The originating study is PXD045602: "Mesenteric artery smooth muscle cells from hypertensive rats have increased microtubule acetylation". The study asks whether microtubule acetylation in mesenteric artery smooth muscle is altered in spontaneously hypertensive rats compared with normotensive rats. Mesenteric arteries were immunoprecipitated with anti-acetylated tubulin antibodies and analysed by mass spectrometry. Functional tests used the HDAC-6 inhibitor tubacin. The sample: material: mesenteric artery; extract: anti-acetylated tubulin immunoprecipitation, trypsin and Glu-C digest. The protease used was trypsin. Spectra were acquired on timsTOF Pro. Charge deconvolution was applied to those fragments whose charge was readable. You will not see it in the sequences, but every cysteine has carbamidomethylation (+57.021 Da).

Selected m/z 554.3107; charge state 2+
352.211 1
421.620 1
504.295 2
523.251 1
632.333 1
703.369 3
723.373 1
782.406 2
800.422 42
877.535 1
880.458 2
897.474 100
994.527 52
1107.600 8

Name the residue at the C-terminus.
R, that is, arginine.

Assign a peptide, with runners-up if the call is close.
- LPPPAEQLSR | 99%

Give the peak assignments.
  523.251 internal PPAEQ
  632.333 y(5)
  703.369 y(6)
  782.406 y(7)-H2O
  800.422 y(7)
  897.474 y(8)
  994.527 y(9)

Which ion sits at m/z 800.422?
The peak at m/z 800.422 comes from y(7), that is, the last 7 residues (PAEQLSR), charge 1+.

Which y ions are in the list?
y5, y6, y7, y8 and y9.

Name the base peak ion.
m/z 897.474 = y(8); the last 8 residues (PPAEQLSR), charge 1+.